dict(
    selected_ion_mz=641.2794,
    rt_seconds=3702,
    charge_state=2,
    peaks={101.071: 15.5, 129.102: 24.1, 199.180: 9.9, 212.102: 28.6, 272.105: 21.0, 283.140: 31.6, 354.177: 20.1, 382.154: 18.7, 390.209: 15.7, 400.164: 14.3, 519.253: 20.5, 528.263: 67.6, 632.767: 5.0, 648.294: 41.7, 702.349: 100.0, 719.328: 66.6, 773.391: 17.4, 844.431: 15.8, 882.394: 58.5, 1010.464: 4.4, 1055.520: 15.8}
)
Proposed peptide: C(+39.99)KQYAEESGAR (likely)
Assigned peaks: imm Q (101.07), b2 (272.11), b6^2 (382.15), y4 (390.21), b3 (400.16), y5 (519.25), precursor-NH3^2 (632.77), y6 (648.29), y7 (719.33), y8 (882.39), y9 (1010.46)

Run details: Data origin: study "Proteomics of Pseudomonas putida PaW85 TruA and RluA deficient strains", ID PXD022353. The material is from Pseudomonas putida KT2440. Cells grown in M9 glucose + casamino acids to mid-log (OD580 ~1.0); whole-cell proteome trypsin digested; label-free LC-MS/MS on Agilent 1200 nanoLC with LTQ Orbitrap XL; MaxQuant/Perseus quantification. Experimental condition: strain: PaW85 (KT2440 isogenic); material: whole cells; genotype: truA deletion; medium: M9 glucose + casamino acids; time: mid-log phase. Protein cleavage by trypsin. Spectra from LTQ Orbitrap XL.